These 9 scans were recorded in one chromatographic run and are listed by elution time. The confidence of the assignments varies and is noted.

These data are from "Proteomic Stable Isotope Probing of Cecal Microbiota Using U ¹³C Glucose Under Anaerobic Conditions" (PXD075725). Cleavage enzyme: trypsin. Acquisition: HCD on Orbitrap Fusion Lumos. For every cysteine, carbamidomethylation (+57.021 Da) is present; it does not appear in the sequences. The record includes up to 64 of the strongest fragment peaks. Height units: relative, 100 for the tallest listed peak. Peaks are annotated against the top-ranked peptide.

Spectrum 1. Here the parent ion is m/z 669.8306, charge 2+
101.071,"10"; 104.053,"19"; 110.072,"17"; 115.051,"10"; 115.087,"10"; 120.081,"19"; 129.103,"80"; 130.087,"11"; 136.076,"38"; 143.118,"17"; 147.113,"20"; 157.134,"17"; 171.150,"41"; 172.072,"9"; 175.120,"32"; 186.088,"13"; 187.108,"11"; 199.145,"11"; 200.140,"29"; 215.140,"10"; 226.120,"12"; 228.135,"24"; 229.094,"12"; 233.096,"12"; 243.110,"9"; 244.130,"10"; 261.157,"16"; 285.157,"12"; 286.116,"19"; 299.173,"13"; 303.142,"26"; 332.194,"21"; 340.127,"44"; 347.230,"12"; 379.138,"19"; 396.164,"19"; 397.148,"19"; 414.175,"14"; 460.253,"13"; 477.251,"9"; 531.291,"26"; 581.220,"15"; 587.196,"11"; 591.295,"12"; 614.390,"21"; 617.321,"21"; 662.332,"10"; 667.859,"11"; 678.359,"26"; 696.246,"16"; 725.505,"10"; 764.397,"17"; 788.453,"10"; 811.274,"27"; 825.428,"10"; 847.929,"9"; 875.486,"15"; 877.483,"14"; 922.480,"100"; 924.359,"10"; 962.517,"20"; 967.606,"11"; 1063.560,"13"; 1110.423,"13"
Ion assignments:
147.113 y1 +K
261.157 y3 +GG
332.194 y4 +A
460.253 y5 +Q
531.291 y6 +A
678.359 y7 +F
825.428 y8 +F
922.480 y9 +P
115.051 b2 +GG
172.072 b3 +G
229.094 b4 +G
286.116 b5 +G
414.175 b6 +Q
129.103 y1-H2O
130.087 y1-NH3
187.108 y2-NH3
244.130 y3-NH3
396.164 b6-H2O
397.148 b6-NH3
186.088 int(AGG)
243.110 int(GGQ)
591.295 int(PFFAQ)
662.332 int(PFFAQA)
101.071 imm(Q)
120.081 imm(F)
Ranking:
- GGGGGQPFFAQAGGK via the M+3 peak, 0.99
Modifications: none
Calculated mass: 1334.6367 Da
Residues whose order the peaks leave open: none

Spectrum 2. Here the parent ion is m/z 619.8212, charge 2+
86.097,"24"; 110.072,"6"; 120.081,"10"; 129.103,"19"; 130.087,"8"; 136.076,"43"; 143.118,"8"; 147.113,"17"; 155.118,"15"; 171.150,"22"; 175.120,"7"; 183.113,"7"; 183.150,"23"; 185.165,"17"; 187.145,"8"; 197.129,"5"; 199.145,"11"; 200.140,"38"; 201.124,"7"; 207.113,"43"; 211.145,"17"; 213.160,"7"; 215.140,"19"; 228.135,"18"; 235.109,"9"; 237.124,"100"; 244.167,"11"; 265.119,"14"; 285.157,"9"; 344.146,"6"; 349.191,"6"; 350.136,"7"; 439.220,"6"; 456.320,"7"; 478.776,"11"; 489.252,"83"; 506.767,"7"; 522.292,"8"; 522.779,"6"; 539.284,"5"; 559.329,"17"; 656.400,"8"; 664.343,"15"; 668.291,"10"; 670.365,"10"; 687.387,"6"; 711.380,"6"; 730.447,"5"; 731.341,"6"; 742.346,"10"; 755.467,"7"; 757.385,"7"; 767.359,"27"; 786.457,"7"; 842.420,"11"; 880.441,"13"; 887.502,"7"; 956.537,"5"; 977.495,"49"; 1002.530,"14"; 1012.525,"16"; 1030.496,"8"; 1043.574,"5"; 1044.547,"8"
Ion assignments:
147.113 y1 +K
349.191 y3 +AM
559.329 y5 +PI
687.387 y6 +Q
786.457 y7 +V
887.502 y8 +T
1002.530 y9 +D
235.109 b2 +AY
350.136 b3 +D
129.103 y1-H2O
130.087 y1-NH3
670.365 y6-NH3
207.113 a2
86.097 imm(L/I)
136.076 imm(Y)
Ranking:
- AYDTVQPIAMK via the M+2 peak, 0.98
Modifications: none
Calculated mass: 1235.6220 Da
Residues whose order the peaks leave open: A1-Y2, P7-I8, A9-M10

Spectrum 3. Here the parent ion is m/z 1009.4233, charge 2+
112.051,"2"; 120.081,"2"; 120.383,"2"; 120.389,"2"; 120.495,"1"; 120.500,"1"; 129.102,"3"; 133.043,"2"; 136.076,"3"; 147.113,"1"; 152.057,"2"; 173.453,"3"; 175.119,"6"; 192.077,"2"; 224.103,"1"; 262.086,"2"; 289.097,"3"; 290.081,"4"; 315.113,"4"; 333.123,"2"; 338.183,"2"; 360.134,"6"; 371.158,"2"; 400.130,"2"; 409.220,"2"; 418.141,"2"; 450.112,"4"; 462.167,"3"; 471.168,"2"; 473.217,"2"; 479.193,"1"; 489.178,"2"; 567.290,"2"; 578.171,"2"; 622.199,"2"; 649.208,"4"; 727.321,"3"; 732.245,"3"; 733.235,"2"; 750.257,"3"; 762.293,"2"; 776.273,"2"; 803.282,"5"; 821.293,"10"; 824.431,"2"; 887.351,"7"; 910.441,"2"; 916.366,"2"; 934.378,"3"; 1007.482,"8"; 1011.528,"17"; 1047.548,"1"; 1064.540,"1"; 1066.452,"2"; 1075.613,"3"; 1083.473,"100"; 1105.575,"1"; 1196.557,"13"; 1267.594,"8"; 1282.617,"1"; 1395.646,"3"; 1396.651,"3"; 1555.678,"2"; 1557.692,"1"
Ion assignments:
175.119 y1 +R
338.183 y2 +Y
409.220 y3 +A
567.290 y5 +GT
727.321 y6 +C
887.351 y7 +C
1083.473 y9 +PV
1196.557 y10 +I
1267.594 y11 +A
1395.646 y12 +Q
1555.678 y13 +C
333.123 b3 +ATC
462.167 b4 +E
622.199 b5 +C
750.257 b6 +Q
821.293 b7 +A
934.378 b8 +I
1066.452 y9-NH3
315.113 b3-H2O
732.245 b6-H2O
733.235 b6-NH3
803.282 b7-H2O
916.366 b8-H2O
262.086 int(TC)
289.097 int(CQ)
290.081 int(CE)
360.134 int(CQA)
400.130 int(ECQ-H2O)
418.141 int(ECQ)
450.112 int(CEC)
473.217 int(CQAI)
489.178 int(ECQA)
578.171 int(CECQ)
133.043 imm(C(cam))
136.076 imm(Y)
1396.651 y12 iso1
Ranking:
- ATCECQAIPVCCGTAYR via the M+1 peak, 0.99
Modifications: only the fixed ones
Calculated mass: 2015.8322 Da
Residues whose order the peaks leave open: A1-C3, P9-V10, G13-T14

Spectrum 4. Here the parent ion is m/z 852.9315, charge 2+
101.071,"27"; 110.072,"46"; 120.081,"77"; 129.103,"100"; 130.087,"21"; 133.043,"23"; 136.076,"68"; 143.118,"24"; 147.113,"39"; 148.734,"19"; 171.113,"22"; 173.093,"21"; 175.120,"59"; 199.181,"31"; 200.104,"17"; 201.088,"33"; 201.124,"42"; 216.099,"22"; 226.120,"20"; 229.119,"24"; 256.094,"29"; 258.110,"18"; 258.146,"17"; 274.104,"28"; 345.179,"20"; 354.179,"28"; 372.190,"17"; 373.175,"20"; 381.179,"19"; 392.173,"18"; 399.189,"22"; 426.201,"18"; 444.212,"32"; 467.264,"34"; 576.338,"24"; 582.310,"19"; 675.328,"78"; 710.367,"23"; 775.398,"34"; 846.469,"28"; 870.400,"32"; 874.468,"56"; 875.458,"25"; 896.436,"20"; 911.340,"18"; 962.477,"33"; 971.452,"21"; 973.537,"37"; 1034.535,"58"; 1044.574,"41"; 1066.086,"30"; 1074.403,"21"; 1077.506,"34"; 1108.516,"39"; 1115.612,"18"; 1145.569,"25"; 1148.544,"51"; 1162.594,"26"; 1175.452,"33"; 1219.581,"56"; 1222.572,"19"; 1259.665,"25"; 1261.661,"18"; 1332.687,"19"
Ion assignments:
175.120 y1 +R
392.173 y3 +CG
675.328 y6 +PSV
962.477 y9 +SSL
1077.506 y10 +D
1148.544 y11 +A
1219.581 y12 +A
200.104 b3 +GAA
372.190 b5 +AT
354.179 b5-H2O
467.264 b6-H2O
101.071 a2
256.094 int(ADS-H2O)
258.110 int(AAD)
274.104 int(ADS)
133.043 imm(C(cam))
Ranking:
- GAAATIAADSSLPSVCGR via the M+1 peak, 0.90
Modifications: only the fixed ones
Calculated mass: 1702.8308 Da
Residues whose order the peaks leave open: G1-A3, A4-T5, S10-L12, P13-V15, C16-G17

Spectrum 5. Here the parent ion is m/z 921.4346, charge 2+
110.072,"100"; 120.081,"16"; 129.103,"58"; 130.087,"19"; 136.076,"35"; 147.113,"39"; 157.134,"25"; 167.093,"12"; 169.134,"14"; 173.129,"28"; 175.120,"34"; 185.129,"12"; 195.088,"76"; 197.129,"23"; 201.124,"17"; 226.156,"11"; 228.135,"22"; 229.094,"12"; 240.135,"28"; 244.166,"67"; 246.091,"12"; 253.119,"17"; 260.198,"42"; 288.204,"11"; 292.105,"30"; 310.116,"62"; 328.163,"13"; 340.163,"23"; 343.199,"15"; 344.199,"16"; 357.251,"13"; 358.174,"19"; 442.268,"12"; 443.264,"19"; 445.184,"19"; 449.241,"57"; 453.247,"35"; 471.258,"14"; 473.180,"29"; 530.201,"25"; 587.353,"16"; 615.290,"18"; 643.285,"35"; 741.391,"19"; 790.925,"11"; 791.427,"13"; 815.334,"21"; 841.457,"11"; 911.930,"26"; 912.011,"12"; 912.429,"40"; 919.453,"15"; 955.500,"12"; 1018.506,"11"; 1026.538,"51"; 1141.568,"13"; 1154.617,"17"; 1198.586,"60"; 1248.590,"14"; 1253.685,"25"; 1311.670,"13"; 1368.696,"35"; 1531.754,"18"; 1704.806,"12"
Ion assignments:
175.120 y1 +R
288.204 y2 +L
841.457 y6
955.500 y7 +N
1026.538 y8 +A
1141.568 y9 +D
1198.586 y10 +G
1311.670 y11 +L
1368.696 y12 +G
1531.754 y13 +Y
195.088 b2 +HG
310.116 b3 +D
473.180 b4 +Y
530.201 b5 +G
643.285 b6 +L
815.334 b8 +GD
292.105 b3-H2O
167.093 a2
445.184 a4
615.290 a6
911.930 parent-H2O^2
912.429 parent-NH3^2
228.135 int(GLG)
110.072 imm(H)
136.076 imm(Y)
Ranking:
- HGDYGLGDANYNYILR via the M+1 peak, 0.99
Modifications: none
Calculated mass: 1839.8540 Da
Residues whose order the peaks leave open: H1-G2, Y11-I14

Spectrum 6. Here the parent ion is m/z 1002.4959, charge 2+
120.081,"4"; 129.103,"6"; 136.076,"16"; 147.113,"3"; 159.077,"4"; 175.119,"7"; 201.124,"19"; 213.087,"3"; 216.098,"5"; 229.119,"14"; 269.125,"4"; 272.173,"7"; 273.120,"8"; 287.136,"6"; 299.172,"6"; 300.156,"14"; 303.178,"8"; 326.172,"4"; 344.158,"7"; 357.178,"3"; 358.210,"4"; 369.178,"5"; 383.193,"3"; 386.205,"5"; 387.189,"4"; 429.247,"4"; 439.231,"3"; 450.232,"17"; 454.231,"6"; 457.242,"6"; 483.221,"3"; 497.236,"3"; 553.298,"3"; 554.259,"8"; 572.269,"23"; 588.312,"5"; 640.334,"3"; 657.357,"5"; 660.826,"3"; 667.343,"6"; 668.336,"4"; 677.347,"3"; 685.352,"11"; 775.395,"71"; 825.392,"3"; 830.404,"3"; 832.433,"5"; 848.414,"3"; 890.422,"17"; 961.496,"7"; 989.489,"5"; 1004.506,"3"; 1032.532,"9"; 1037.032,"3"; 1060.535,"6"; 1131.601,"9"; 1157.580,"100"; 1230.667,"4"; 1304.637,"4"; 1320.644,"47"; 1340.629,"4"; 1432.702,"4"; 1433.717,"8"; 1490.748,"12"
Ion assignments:
175.119 y1 +R
303.178 y2 +Q
588.312 y5 +GLD
832.433 y7 +ML
1304.637 y11
1432.702 y12 +Q
216.098 b3 +GAS
273.120 b4 +G
554.259 b7-NH3
1433.717 y12 iso1
Ranking:
- GASGQAVQNMNIMLGLDQR via the M+1 peak, 0.65

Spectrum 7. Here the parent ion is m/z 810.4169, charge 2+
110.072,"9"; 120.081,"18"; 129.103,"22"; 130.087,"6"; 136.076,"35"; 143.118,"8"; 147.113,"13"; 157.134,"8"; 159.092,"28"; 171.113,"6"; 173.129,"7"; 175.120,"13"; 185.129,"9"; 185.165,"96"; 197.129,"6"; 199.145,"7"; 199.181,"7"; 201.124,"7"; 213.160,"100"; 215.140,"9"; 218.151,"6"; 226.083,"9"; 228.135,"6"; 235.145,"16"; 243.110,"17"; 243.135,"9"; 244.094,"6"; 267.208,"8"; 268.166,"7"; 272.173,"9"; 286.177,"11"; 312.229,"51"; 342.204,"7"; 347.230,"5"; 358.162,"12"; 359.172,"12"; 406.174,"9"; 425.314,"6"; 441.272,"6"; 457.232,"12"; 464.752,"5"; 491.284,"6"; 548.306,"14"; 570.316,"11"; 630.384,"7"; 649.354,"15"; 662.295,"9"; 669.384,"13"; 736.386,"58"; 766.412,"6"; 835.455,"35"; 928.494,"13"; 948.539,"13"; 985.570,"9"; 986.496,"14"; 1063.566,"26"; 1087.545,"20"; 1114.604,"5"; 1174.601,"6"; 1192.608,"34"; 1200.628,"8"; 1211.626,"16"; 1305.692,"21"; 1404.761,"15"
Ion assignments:
175.120 y1 +R
766.412 y6
986.496 y8 +GY
1087.545 y9 +T
1200.628 y10 +L
185.129 b2 +LA
286.177 b3 +T
268.166 b3-H2O
157.134 a2
136.076 imm(Y)
Ranking:
- LATMLTGYTIDVYR via the M+3 peak, 0.85
Modifications: none
Calculated mass: 1615.8280 Da
Residues whose order the peaks leave open: L1-A2, G7-Y8, T9-Y13

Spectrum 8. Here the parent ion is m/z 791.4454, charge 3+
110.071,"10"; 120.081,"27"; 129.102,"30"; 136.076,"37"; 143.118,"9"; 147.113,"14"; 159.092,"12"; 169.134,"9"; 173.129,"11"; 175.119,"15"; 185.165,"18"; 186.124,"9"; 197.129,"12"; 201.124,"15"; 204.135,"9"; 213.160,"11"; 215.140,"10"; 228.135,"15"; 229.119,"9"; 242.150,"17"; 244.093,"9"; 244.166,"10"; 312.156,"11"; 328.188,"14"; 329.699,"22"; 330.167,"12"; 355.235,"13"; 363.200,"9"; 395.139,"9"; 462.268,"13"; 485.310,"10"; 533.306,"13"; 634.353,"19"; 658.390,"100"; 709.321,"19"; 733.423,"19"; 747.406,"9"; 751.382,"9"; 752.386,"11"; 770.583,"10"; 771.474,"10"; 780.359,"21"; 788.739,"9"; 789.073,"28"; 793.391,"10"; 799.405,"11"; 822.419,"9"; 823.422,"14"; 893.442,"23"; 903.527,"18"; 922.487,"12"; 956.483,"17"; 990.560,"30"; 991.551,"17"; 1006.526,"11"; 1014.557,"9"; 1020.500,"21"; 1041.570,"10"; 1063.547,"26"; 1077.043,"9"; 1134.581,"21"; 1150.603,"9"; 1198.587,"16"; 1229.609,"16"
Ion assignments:
175.119 y1 +R
363.200 y3 +ST
533.306 y5 +GI
634.353 y6 +T
733.423 y7 +V
903.527 y9 +GI
990.560 y10 +S
213.160 b2 +VI
185.165 a2
Ranking:
- VIKDVNVGDQLSISGIVTGISTR via the M+1 peak, 0.90
Modifications: none
Calculated mass: 2370.3118 Da
Residues whose order the peaks leave open: V1-I2, K3-I13, G15-I16, G19-I20, S21-T22

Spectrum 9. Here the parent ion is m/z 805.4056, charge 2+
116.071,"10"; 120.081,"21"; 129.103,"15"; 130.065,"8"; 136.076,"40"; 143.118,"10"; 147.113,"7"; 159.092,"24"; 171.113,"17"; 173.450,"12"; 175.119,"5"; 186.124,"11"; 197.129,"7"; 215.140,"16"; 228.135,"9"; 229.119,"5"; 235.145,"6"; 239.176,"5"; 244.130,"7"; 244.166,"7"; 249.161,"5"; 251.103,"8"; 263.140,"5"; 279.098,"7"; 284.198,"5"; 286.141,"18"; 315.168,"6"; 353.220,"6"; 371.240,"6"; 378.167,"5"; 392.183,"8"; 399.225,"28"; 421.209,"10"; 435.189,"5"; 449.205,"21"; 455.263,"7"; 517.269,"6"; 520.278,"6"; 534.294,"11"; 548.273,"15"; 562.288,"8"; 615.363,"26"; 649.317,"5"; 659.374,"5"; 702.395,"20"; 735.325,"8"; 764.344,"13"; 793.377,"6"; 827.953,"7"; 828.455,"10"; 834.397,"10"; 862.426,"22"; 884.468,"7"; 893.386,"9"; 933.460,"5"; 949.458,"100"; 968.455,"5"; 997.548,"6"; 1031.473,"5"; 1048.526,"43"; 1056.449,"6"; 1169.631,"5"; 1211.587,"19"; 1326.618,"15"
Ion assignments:
116.071 y1 +P
215.140 y2 +V
371.240 y3 +R
615.363 y5 +PF
702.395 y6 +S
862.426 y7 +C
949.458 y8 +S
1048.526 y9 +V
1211.587 y10 +Y
1326.618 y11 +D
171.113 b2 +IG
284.198 b3 +L
399.225 b4 +D
562.288 b5 +Y
197.129 y2-H2O
143.118 a2
534.294 a5
229.119 int(LD)
235.145 int(YV-CO)
251.103 int(DY-CO)
263.140 int(YV)
279.098 int(DY)
286.141 int(GLD)
378.167 int(DYV)
392.183 int(LDY)
449.205 int(GLDY)
120.081 imm(F)
136.076 imm(Y)
Ranking:
- IGLDYVSCSPFRVP, 0.99
Modifications: only the fixed ones
Calculated mass: 1608.7970 Da
Precursor error: -0.2 ppm
Residues whose order the peaks leave open: I1-G2, P10-F11